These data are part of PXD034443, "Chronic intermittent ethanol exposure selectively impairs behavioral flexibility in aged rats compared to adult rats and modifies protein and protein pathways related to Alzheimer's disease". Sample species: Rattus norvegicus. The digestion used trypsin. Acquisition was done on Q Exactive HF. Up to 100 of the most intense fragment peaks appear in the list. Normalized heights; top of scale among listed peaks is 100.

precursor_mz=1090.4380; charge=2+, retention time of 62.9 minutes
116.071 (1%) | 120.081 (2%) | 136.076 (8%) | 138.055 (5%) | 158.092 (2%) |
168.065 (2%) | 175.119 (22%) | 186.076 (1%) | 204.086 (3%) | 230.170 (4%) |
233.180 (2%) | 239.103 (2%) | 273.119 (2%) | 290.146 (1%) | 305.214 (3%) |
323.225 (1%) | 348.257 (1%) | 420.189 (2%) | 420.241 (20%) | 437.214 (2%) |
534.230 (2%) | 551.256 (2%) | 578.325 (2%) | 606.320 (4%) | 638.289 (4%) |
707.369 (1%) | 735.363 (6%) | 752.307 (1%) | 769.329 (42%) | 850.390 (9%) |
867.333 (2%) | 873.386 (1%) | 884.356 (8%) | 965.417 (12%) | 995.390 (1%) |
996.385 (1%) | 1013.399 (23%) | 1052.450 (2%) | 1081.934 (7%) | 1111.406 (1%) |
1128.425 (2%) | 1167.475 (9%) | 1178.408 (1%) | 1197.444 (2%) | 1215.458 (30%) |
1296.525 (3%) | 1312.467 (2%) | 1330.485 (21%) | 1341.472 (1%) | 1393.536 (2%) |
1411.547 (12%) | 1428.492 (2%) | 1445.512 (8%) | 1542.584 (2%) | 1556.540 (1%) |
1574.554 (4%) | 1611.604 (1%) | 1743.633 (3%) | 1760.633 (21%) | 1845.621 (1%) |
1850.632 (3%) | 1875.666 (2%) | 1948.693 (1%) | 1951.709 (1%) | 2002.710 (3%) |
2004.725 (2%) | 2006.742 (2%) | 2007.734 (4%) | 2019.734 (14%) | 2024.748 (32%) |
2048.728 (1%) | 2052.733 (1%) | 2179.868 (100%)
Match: (tmtpro)-DWEDDSDEDMSNFDR (prob. 99%)
PTMs: a TMTpro tag on the N-terminus
Molecular formula: C83[13C]7H127N21[15N]2O38S
Cleavages seen: 14 of 14
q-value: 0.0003
Precursor neutral mass: 2178.861 Da
Order not shown by the fragments: none
Annotated peaks: 120.081 (imm F); 158.092 (y(1)-NH3); 175.119 (y(1)); 273.119 (y(2)-NH3); 290.146 (y(2)); 305.214 (tag ion); 420.189 (y(3)-NH3); 420.241 (b(1)); 437.214 (y(3)); 534.230 (y(4)-NH3); 551.256 (y(4)); 578.325 (a(2)); 606.320 (b(2)); 638.289 (y(5)); 707.369 (a(3)); 735.363 (b(3)); 752.307 (y(6)-NH3); 769.329 (y(6)); 850.390 (b(4)); 867.333 (y(7)-NH3); 884.356 (y(7)); 965.417 (b(5)); 995.390 (y(8)-H2O); 996.385 (y(8)-H2O+i); 1013.399 (y(8)); 1052.450 (b(6)); 1081.934 (prec-NH3²⁺); 1111.406 (y(9)-NH3); 1128.425 (y(9)); 1167.475 (b(7)); 1197.444 (y(10)-H2O); 1215.458 (y(10)); 1296.525 (b(8)); 1312.467 (y(11)-H2O); 1330.485 (y(11)); 1393.536 (b(9)-H2O); 1411.547 (b(9)); 1428.492 (y(12)-NH3); 1445.512 (y(12)); 1542.584 (b(10)); 1556.540 (y(13)-H2O); 1574.554 (y(13)); 1611.604 (b(11)-H2O); 1760.633 (y(14)); 2179.868 (prec)